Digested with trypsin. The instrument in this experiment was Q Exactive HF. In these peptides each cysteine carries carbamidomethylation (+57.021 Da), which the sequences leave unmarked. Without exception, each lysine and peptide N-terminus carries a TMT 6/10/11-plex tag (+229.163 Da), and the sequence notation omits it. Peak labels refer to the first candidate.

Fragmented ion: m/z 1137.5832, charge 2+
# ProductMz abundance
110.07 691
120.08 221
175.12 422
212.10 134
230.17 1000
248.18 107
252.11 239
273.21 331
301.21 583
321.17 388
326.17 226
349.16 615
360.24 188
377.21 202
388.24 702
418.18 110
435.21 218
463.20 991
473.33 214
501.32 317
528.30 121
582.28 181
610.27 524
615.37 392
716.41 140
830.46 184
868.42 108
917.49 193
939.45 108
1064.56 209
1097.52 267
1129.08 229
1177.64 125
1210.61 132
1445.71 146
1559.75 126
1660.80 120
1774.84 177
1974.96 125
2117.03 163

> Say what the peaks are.
y1 +R: 175.12
y3 +TT: 377.21
y7: 868.42
y8 +A: 939.45
y10 +SA: 1097.52
y11 +I: 1210.61
b1 +A: 301.21
b2 +S: 388.24
b3 +L: 501.32
b4 +N: 615.37
b5 +T: 716.41
b6 +N: 830.46
b7 +S: 917.49
b8 +F: 1064.56
b9 +I: 1177.64
a1: 273.21
a2: 360.24
a3: 473.33
parent-NH3^2: 1129.08
imm F: 120.08
whole tag: 230.17

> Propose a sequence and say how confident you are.
#1 ASLNTNSFISAASFQETTR	0.99

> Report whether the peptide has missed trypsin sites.
No missed sites.

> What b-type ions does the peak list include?
b1, b2, b3, b4, b5, b6, b7, b8 and b9.